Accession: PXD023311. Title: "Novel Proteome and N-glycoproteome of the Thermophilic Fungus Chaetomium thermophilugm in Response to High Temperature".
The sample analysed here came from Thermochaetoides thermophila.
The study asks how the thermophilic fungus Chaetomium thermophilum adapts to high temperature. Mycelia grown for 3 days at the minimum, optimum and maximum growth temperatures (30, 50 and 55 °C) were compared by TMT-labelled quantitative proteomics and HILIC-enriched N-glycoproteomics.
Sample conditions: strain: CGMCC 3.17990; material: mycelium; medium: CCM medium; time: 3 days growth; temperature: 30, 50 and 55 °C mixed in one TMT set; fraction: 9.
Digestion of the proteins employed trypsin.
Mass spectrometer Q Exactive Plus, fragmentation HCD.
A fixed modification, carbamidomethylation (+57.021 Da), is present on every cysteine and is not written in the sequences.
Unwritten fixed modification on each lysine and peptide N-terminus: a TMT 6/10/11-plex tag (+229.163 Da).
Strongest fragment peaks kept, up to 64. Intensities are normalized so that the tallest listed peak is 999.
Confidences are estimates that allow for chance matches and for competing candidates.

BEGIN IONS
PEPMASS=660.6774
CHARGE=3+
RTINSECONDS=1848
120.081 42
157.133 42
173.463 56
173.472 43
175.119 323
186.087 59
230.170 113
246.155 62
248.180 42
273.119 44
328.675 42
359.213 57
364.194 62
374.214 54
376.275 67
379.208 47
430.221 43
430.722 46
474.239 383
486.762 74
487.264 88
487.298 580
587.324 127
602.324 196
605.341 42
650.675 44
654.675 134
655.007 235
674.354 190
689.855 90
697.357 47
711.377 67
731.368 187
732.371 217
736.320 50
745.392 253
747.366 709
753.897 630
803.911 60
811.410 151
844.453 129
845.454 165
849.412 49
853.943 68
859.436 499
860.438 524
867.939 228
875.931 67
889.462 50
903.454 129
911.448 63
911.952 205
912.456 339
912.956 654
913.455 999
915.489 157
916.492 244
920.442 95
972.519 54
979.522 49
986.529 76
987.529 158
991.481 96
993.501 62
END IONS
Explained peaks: -
Peptide: none found